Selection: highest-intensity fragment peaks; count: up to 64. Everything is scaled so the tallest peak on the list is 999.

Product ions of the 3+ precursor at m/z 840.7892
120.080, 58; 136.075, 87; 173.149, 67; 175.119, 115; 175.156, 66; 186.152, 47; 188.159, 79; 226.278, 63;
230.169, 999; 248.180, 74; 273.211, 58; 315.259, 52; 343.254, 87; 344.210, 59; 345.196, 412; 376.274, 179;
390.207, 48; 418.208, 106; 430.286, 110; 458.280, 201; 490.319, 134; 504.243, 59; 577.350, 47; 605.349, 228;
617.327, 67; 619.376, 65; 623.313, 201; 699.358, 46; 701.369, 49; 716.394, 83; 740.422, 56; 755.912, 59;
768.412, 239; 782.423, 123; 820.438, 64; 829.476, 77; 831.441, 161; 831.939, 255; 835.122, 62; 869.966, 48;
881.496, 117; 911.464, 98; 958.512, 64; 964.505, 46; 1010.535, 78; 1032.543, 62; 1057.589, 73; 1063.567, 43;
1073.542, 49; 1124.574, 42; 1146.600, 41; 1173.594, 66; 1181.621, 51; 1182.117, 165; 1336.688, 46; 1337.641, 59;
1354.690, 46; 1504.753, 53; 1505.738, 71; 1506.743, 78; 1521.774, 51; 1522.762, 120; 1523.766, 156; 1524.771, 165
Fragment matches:
376.274: y1
490.319: y2
782.423: y4
911.464: y5
755.912: y8^2+
820.438: y9^2+
958.512: y11^2+
345.196: b1
458.280: b2
605.349: b3
768.412: b4
881.496: b5
1010.535: b6
1124.574: b7
869.966: b10^2+
430.286: a2
577.350: a3
120.080: Imm-F
136.075: Imm-Y
230.169: cleaved tag
Peptide matches:
1. (+229.16)-DIFYIENQK(+229.16)EYENK(+229.16) | 0.99
Elemental formula: C107[13C]12H181N22[15N]3O34
Precursor mass error: -2.3 ppm
Intensity explained: 49%
Protein match: Phosphorylated adapter RNA export protein (PHAX, Q9H814)
Stretches of unproven order: Q8-K9, Y11-E12

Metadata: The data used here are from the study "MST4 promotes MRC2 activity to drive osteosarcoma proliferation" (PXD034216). The sample under study is from Homo sapiens. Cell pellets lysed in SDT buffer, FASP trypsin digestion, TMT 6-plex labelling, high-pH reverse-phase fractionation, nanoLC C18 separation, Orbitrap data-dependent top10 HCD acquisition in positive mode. Conditions of this sample: strain: SaOS-2; material: osteosarcoma cells; tmt mix: MST4 overexpression and empty vector control, three replicates each. Proteolysis: trypsin. The instrument was Orbitrap Fusion, and the fragmentation method was HCD.